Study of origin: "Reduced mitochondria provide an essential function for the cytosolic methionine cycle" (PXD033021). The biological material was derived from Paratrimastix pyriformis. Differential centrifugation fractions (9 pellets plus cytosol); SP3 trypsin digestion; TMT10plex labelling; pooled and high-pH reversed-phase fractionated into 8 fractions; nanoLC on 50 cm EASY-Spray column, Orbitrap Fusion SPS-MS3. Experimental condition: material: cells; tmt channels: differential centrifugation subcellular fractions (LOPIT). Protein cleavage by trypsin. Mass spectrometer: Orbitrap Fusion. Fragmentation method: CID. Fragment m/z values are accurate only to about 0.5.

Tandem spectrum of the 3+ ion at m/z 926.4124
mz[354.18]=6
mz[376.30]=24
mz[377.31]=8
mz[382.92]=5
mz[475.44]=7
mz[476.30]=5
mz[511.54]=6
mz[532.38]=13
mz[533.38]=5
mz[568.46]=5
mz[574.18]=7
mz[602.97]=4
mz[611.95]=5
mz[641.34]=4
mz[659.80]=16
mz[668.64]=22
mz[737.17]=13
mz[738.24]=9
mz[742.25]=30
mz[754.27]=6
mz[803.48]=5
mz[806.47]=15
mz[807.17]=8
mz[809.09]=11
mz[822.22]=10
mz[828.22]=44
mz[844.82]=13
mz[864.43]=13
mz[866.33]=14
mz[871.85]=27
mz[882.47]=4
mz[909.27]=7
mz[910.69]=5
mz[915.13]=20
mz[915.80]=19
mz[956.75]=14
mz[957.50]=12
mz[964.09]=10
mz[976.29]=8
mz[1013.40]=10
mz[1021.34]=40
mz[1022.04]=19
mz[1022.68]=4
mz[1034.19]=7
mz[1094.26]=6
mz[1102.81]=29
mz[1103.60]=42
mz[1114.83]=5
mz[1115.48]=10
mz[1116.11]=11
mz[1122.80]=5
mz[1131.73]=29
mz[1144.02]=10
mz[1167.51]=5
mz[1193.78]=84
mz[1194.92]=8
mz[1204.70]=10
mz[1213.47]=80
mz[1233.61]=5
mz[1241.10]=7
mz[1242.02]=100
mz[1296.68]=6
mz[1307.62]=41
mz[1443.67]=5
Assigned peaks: y3 +GMF = 354.18; y5 +GY = 574.18; y6 +Y = 737.17; y7 +E = 866.33; b10(2+) = 611.95; b11(2+) +L = 668.64; b12(2+) +F = 742.25; b13(2+) +E = 806.47; b16(2+) +DNA = 956.75; b18(2+) +EY = 1102.81; b21(2+) +GYG = 1241.10; b11-NH3(2+) or b11-H2O(2+) = 659.80; b8 or b17(2+) = 1021.34
Best hit: [TMT6plex]-DGHGPAWANSLFEDNAEYGYGMF
How sure: 99%
PTMs: a TMT 6/10/11-plex tag on the N-terminus; Molecular formula: C123[13C]4H170N29[15N]O39S; Theoretical neutral mass: 2776.2067 Da; Precursor error: +3.1 ppm; Matched intensity: 21%; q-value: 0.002; Observed mass: 2776.215 Da; Termini: one end was not made by the enzyme